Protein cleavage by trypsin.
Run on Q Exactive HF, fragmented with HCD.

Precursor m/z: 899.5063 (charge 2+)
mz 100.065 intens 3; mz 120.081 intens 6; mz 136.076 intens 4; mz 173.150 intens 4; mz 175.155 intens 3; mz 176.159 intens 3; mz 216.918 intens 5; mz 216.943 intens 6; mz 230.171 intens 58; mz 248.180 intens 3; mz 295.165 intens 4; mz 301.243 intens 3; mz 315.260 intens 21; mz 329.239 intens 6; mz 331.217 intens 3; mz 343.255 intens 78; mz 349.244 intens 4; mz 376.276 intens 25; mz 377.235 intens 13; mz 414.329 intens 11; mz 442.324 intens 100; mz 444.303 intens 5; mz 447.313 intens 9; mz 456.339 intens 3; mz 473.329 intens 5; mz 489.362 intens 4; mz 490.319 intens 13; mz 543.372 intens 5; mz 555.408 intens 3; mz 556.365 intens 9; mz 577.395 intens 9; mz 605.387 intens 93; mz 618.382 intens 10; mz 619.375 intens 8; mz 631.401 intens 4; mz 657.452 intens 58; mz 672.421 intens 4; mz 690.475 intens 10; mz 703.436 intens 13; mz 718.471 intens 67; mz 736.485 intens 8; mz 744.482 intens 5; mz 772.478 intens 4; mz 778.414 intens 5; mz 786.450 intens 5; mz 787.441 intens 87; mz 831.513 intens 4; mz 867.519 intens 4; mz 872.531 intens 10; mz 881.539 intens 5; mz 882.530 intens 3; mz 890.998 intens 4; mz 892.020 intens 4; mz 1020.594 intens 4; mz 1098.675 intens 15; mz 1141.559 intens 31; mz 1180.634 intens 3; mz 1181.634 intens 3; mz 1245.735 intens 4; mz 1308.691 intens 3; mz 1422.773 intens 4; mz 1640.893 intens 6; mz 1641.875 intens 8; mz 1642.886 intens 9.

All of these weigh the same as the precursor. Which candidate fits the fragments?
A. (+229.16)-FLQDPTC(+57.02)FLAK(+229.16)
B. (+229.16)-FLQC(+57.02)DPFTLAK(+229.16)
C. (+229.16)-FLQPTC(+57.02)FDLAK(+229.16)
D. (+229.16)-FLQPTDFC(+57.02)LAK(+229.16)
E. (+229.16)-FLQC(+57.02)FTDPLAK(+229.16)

Selected: E, (+229.16)-FLQC(+57.02)FTDPLAK(+229.16). The counts of b and y ions that match are 7 for A, 9 for B, 7 for C, 7 for D and 12 for E.

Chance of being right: 0.99
Fragment annotation: 376.28 -> y(1), 447.31 -> y(2), 657.45 -> y(4), 772.48 -> y(5), 1020.59 -> y(7), 1180.63 -> y(8), 1308.69 -> y(9), 377.24 -> b(1), 490.32 -> b(2), 618.38 -> b(3), 778.41 -> b(4), 1141.56 -> b(7), 543.37 -> y(3)-NH3, 349.24 -> a(1), 891.00 -> prec-NH3 2+, 120.08 -> F immonium, 230.17 -> cleaved tag, 1181.63 -> y(8) isotope